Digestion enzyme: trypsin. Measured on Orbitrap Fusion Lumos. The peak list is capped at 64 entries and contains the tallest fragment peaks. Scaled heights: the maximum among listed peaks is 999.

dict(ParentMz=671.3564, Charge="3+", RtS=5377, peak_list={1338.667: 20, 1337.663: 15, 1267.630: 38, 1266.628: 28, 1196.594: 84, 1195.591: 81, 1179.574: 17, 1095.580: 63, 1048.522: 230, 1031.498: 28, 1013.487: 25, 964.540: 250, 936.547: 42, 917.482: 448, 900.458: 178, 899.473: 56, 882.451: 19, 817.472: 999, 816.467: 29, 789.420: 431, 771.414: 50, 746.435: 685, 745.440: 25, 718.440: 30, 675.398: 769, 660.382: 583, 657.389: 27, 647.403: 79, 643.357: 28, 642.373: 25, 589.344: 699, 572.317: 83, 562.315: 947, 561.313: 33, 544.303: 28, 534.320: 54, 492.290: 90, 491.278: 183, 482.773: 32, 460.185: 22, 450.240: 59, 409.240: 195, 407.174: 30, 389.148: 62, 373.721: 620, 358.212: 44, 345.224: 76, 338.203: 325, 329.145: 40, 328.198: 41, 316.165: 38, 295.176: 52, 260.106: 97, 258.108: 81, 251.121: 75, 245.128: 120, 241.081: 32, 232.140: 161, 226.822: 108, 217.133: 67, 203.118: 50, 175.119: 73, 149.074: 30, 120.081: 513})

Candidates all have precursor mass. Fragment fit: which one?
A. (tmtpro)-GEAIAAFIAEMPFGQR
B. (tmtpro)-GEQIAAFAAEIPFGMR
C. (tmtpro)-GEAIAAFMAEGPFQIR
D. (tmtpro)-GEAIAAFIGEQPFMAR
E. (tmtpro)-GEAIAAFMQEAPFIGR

E

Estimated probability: 99%
Fragment assignments:
* 120.081 = F immonium
* 175.119 = y1
* 217.133 = int. PF-CO
* 232.140 = y2
* 245.128 = int. PF
* 258.108 = int. QE
* 260.106 = int. MQ
* 295.176 = y5++
* 316.165 = int. APF
* 328.198 = y3-NH3
* 329.145 = int. QEA
* 345.224 = y3
* 358.212 = int. PFI
* 389.148 = int. MQE
* 407.174 = int. FMQ
* 450.240 = y8-H2O++
* 460.185 = int. MQEA
* 491.278 = b2
* 492.290 = y4
* 534.320 = a3
* 544.303 = b3-H2O
* 562.315 = b3
* 572.317 = y5-NH3
* 589.344 = y5
* 643.357 = y6-NH3
* 647.403 = a4
* 657.389 = b4-H2O
* 660.382 = y6
* 675.398 = b4
* 718.440 = a5
* 746.435 = b5
* 771.414 = y7-H2O
* 789.420 = y7
* 817.472 = b6
* 899.473 = y8-H2O
* 900.458 = y8-NH3
* 917.482 = y8
* 936.547 = a7
* 964.540 = b7
* 1031.498 = y9-NH3
* 1048.522 = y9
* 1095.580 = b8
* 1195.591 = y10
* 1196.594 = y10 M+1
* 1266.628 = y11
* 1267.630 = y11 M+1
* 1337.663 = y12
* 1338.667 = y12 M+1